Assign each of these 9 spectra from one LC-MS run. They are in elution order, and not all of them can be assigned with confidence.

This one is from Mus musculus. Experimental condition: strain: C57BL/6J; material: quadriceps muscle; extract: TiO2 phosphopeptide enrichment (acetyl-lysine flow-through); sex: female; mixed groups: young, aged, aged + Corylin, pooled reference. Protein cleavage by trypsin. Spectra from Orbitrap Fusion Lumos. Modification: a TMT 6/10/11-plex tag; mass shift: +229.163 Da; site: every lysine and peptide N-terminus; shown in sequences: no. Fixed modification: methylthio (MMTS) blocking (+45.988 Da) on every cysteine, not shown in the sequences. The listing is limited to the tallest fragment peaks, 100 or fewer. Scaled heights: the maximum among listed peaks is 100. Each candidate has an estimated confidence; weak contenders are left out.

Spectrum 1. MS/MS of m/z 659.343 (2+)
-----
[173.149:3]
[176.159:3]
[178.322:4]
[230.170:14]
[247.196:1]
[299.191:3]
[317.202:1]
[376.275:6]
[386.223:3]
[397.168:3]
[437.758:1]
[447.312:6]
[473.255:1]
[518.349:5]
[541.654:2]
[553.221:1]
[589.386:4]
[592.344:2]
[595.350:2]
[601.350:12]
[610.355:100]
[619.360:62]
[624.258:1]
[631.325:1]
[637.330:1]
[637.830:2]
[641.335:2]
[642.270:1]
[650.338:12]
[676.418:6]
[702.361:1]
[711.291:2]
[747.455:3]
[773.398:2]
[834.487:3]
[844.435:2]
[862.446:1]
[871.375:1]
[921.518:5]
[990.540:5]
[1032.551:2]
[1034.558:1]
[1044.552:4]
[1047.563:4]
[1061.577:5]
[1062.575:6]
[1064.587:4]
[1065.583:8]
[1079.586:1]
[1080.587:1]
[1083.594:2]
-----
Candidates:
- S(+79.97)SSSAVGGK, probability 50%
- S(+79.97)SSASVGGK, probability 45%
These differ by one swap of neighbours.
Explained peaks under the best match:
230.170: tag ion
376.275: y1
386.223: b2-H3PO4
397.168: b1
473.255: b3-H3PO4
553.221: b3-H2O
589.386: y4
610.355: prec-H3PO4++
631.325: b5-H3PO4
650.338: prec-H2O++
711.291: b5-H2O
747.455: y6
834.487: y7
844.435: b8-H3PO4
921.518: y8

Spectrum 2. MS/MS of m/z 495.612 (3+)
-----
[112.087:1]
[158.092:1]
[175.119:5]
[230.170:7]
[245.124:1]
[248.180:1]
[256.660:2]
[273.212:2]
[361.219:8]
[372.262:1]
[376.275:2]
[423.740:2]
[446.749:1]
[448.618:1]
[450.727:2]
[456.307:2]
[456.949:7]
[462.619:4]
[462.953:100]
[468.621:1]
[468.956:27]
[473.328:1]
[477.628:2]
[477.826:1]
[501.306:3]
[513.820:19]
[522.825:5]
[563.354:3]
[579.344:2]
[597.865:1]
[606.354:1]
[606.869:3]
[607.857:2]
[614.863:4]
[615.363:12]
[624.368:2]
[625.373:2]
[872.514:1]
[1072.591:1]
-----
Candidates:
- GVKVS(+79.97)DVSR, probability 98%
Explained peaks:
112.087: immonium R-NH3
158.092: y1-NH3
175.119: y1
230.170: tag ion
245.124: y2-NH3
361.219: y3
372.262: b3++
456.307: b5-H3PO4++
462.953: prec-H3PO4+++
501.306: y7-H3PO4++
513.820: b6-H3PO4++
563.354: b7-H3PO4++
606.869: b8-H3PO4++

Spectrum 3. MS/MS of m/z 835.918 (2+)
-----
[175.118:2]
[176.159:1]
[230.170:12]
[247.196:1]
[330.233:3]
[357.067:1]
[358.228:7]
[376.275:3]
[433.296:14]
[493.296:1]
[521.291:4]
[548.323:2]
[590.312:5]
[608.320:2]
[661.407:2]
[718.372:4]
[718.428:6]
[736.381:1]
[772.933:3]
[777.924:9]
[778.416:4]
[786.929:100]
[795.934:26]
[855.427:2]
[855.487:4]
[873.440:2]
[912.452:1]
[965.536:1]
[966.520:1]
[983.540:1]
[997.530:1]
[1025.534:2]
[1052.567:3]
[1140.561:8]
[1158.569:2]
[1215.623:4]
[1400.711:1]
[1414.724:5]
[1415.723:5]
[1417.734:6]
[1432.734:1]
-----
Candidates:
- QYS(+79.97)QHGLDGK, probability 99%
Explained peaks:
230.170: tag ion
330.233: a1
358.228: b1
376.275: y1
433.296: y2
493.296: a2
521.291: b2
548.323: y3
590.312: b3-H3PO4
608.320: y9-H3PO4++
661.407: y4
718.372: b4-H3PO4
718.428: y5
786.929: prec-H3PO4++
855.427: b5-H3PO4
855.487: y6
912.452: b6-H3PO4
965.536: y7-H2O
966.520: y7-NH3
983.540: y7
1025.534: b7-H3PO4
1052.567: y8-H3PO4
1140.561: b8-H3PO4
1215.623: y9-H3PO4

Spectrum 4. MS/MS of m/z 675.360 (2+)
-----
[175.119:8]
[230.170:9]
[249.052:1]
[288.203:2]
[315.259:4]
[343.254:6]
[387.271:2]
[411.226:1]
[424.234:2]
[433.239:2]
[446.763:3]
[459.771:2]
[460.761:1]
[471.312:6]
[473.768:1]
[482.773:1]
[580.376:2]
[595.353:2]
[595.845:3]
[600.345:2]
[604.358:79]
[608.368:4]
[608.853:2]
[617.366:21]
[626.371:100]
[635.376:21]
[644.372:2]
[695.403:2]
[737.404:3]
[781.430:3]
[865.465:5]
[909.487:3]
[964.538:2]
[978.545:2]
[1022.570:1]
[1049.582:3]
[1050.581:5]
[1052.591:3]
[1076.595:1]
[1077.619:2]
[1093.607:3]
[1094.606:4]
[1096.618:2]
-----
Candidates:
- LQHSTS(+79.97)VLR, probability 65%
- LQHST(+79.97)SVLR, probability 30%
The peaks do not settle the modification site.
Explained peaks under the best match:
175.119: y1
230.170: tag ion
288.203: y2
315.259: a1
343.254: b1
387.271: y3
433.239: b6-H3PO4++
471.312: b2
482.773: b7-H3PO4++
580.376: a3
608.368: b3
626.371: prec-H3PO4++
644.372: y6-H3PO4
695.403: b4
781.430: y7-H3PO4
865.465: b6-H3PO4
909.487: y8-H3PO4
964.538: b7-H3PO4
1077.619: b8-H3PO4

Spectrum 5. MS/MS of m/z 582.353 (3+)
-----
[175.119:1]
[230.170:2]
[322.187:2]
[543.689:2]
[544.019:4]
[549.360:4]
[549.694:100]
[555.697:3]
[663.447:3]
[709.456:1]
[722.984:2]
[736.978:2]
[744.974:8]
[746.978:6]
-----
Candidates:
- KKAGLAS(+79.97)FR, probability 90%
Explained peaks:
175.119: y1
230.170: tag ion
322.187: y2
549.694: prec-H3PO4+++
663.447: b7-H3PO4++
736.978: b8-H3PO4++

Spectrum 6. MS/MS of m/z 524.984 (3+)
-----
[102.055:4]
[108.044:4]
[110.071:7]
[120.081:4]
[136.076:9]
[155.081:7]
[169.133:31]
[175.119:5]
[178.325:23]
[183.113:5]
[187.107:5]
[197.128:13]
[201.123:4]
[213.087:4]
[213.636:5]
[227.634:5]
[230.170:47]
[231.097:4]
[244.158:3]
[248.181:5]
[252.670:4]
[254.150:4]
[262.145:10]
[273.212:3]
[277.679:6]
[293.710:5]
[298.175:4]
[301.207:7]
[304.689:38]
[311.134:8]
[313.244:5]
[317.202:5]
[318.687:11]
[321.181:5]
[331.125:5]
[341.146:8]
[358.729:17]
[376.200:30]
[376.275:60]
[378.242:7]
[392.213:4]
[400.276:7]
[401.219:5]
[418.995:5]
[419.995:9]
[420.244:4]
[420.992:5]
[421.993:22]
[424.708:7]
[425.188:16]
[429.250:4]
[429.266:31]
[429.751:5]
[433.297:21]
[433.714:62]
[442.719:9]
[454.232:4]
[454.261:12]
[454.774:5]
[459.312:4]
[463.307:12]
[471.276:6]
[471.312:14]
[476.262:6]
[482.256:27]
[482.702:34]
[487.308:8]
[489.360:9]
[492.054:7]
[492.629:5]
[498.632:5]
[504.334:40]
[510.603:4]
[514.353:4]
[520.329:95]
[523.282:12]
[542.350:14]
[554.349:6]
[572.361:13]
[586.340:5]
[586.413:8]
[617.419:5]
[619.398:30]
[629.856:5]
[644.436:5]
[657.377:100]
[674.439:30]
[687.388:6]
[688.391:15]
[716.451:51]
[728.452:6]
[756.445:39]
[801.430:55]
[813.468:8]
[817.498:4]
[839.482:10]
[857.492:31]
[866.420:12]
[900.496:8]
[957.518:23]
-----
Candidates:
- AQIDVTPVGSK, probability 99%
Explained peaks:
230.170: tag ion
254.150: internal PVG
273.212: a1
298.175: internal VTP
301.207: b1
358.729: y5++
376.275: y1
429.266: b2
463.307: y2
514.353: a3
520.329: y3
542.350: b3
619.398: y4
657.377: b4
716.451: y5
728.452: a5
756.445: b5
817.498: y6
839.482: b6-H2O
857.492: b6

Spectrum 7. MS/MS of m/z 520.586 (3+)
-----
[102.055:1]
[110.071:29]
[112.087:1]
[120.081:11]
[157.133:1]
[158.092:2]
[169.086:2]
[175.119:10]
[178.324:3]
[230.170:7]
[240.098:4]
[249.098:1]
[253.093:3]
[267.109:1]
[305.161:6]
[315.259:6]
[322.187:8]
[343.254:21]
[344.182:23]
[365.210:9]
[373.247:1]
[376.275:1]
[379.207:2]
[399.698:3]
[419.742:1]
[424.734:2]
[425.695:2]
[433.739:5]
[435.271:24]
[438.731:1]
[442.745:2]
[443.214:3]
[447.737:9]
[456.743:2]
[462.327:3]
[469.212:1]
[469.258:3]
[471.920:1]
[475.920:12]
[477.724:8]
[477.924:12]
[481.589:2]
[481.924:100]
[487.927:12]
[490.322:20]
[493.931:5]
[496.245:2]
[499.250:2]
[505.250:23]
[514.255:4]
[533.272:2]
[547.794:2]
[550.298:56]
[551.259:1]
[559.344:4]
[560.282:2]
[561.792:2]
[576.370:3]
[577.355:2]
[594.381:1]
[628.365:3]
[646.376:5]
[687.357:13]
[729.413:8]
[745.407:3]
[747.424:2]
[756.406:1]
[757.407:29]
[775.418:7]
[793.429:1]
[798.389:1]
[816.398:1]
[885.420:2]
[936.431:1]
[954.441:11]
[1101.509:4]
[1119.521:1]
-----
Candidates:
- IFSS(+79.97)EHDIFR, probability 98%
Explained peaks:
102.055: immonium E
110.071: immonium H
112.087: immonium R-NH3
120.081: immonium F
158.092: y1-NH3
175.119: y1
230.170: tag ion
249.098: internal EH-H2O
253.093: internal HD
267.109: internal EH
305.161: y2-NH3
315.259: a1
322.187: y2
343.254: b1
344.182: y5++
399.698: y6-H2O++
435.271: y3
443.214: y7-H3PO4++
456.743: b6-H3PO4++
462.327: a2
487.927: prec-H3PO4+++
490.322: b2
514.255: b7-H3PO4++
533.272: y4-NH3
550.298: y4
559.344: b3-H2O
577.355: b3
646.376: b4-H3PO4
687.357: y5
775.418: b5-H3PO4
798.389: y6-H2O
816.398: y6
885.420: y7-H3PO4
1119.521: y9-H3PO4

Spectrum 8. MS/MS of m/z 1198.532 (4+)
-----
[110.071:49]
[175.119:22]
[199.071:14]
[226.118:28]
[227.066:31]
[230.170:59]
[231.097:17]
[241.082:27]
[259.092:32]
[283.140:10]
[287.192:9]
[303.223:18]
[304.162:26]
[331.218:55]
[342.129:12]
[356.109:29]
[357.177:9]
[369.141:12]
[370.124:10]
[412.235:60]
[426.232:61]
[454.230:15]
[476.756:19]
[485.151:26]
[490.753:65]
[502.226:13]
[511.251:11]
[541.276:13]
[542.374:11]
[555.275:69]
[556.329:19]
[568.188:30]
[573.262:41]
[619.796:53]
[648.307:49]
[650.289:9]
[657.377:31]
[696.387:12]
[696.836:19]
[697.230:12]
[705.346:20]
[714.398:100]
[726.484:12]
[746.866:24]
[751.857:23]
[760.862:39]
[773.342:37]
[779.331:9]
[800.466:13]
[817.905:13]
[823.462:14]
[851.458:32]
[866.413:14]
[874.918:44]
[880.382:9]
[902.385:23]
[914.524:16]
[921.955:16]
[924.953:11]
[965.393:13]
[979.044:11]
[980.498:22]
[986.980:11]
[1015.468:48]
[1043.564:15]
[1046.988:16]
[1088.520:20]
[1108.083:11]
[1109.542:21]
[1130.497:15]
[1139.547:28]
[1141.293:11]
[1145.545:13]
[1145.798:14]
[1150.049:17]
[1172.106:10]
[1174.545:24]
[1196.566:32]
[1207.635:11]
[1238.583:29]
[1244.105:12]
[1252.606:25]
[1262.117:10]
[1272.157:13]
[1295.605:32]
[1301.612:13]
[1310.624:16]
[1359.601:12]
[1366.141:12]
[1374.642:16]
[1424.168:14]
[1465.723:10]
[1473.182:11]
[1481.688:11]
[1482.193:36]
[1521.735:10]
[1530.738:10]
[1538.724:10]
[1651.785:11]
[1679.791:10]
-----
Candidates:
- TPGATGHEEEGPQLDVEDLNTGFEGS(+79.97)KTQDIEAEAS(+79.97)EER, probability 55%
- TPGATGHEEEGPQLDVEDLNT(+79.97)GFEGSKTQDIEAEAS(+79.97)EER, probability 40%
The peaks do not settle the modification site.
Explained peaks under the best match:
110.071: immonium H
175.119: y1
226.118: internal PQ
230.170: tag ion
231.097: internal EE-CO
241.082: internal EE-H2O
259.092: internal EE
283.140: internal GPQ
303.223: a1
304.162: y2
331.218: b1
357.177: internal QLD
426.232: b7++
454.230: internal PQLD
490.753: b8++
502.226: y4-H3PO4
555.275: b9++
556.329: b4
573.262: y5-H3PO4
619.796: b10++
648.307: b11++
657.377: b5
696.387: b6-H2O
696.836: b12++
714.398: b6
751.857: b13-H2O++
760.862: b13++
773.342: y7-H3PO4
823.462: a7
851.458: b7
866.413: b15-NH3++
874.918: b15++
902.385: y8-H3PO4
980.498: b8
1015.468: y9-H3PO4
1109.542: b9
1130.497: y10-H3PO4
1238.583: b10
1295.605: b11
1359.601: y12-H3PO4
1374.642: b12-H2O

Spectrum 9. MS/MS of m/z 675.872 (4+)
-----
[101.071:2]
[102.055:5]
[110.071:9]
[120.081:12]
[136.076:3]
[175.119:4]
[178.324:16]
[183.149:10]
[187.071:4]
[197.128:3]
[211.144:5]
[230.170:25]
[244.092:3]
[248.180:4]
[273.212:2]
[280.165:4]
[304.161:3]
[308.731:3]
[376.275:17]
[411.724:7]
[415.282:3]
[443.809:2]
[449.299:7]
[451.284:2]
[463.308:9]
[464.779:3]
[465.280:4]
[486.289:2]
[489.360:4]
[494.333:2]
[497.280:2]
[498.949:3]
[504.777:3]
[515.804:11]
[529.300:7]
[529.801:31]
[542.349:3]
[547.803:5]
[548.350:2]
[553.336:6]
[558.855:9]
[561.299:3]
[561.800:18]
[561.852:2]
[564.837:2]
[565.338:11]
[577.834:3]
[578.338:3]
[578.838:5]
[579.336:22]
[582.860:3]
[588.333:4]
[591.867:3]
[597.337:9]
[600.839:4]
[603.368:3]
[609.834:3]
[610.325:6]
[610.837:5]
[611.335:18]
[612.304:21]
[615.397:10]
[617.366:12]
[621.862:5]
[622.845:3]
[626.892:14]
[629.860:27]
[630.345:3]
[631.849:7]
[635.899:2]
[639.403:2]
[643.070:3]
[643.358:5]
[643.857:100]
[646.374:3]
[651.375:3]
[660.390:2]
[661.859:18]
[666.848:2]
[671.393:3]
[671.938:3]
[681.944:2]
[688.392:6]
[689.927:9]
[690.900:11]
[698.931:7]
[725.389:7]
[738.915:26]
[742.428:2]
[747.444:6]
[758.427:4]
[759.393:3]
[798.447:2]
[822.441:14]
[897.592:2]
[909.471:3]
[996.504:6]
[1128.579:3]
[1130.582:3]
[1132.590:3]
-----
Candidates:
- KGLAS(+79.97)PTSITPISSPLCSK, probability 99%
Explained peaks:
230.170: tag ion
376.275: y1
411.724: y5++
449.299: b5-H3PO4++
463.308: y2
548.350: b7-H3PO4++
588.333: b7-H2O++
591.867: b8-H3PO4++
597.337: b7++
612.304: y3
631.849: b8-H2O++
651.375: prec-H3PO4++++
688.392: b9-H2O++
698.931: b10-H3PO4++
725.389: y4
738.915: b10-H2O++
822.441: y5
897.592: b5-H3PO4
909.471: y6
996.504: y7